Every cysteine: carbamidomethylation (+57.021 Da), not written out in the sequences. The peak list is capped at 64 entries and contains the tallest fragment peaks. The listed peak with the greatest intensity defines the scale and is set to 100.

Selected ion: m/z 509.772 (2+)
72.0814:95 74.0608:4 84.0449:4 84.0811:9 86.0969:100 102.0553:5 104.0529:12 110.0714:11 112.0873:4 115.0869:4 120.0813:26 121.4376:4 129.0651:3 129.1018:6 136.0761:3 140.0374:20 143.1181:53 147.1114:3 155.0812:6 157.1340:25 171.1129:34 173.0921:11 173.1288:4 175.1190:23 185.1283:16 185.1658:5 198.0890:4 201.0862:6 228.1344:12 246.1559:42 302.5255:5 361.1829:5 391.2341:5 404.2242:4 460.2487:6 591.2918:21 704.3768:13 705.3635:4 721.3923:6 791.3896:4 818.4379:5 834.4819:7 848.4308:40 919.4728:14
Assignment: VAGSLMVDAR
Reliability: 0.99
Not ruled out: -
Chemical formula: C42H75N13O14S
Calculated mass: 1017.5277 Da
Share of listed intensity explained: 69%
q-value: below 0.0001
Protein: RDD domain-containing protein (MLI01_16180, A0A4Y4BA51)
Position in protein: 140-149
Order taken from the database: none
Marked peaks:
  175.12 y_1
  246.16 y_2
  361.18 y_3
  460.25 y_4
  591.29 y_5
  704.38 y_6
  848.43 y_8
  919.47 y_9
  171.11 b_2
  228.13 b_3
  143.12 a_2
  129.07 int AG
  72.08 imm. V
  86.10 imm. L/I
  104.05 imm. M
  112.09 imm. R-NH3

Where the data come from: The specimen is from Microbacterium sp. Sample details: strain: HG3. Proteolysis: trypsin. These spectra were measured on Q Exactive HF.